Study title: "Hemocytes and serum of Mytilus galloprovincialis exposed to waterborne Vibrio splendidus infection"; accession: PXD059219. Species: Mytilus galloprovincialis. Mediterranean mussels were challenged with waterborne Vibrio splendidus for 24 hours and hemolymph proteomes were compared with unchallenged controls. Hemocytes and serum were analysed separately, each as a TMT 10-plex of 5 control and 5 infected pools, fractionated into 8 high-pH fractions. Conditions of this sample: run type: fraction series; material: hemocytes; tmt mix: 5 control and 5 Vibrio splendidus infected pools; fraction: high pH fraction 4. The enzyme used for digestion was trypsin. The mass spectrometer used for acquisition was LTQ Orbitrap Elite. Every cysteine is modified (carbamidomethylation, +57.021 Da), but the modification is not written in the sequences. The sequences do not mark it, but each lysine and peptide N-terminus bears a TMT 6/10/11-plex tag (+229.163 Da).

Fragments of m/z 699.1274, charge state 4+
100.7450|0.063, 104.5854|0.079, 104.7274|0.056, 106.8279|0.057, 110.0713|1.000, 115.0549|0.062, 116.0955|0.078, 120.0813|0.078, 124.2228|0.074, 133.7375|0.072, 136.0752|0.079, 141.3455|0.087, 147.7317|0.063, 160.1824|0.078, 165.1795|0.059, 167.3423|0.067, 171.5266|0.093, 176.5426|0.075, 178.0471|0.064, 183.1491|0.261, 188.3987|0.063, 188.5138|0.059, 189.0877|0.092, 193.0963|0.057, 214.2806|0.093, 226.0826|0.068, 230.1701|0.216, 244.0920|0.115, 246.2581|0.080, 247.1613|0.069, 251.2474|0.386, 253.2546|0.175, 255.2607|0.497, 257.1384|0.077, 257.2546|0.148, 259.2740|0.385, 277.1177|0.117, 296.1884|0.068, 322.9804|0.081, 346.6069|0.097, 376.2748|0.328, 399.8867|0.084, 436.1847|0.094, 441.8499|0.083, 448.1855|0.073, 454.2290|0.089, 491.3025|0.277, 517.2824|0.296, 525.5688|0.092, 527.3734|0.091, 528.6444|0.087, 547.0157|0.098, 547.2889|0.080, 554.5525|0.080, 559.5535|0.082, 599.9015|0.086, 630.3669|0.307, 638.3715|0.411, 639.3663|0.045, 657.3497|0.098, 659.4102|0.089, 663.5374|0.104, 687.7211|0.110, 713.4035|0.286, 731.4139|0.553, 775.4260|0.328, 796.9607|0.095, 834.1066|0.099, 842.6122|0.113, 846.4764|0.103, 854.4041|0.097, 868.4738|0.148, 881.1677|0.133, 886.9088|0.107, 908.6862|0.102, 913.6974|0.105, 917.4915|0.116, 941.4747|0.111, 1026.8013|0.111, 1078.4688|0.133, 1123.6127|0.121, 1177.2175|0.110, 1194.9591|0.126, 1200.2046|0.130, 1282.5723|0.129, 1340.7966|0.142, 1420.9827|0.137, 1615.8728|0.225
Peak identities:
110.0713  Imm-H
731.4139  b5
638.3715  y3
376.2748  y1
775.4260  y4
630.3669  b4
517.2824  b3
713.4035  b5-H2O
491.3025  y2
230.1701  intact tag
868.4738  b6
454.2290  internal PIEN
120.0813  Imm-F
Proposed peptides:
1. SAELTHPIENIAAEEIAHFDK - high
Modified residues: only the fixed ones
Monoisotopic mass: 2792.4751 Da
Explained intensity: 34%
Order taken from the database: S1-E3, P7-A17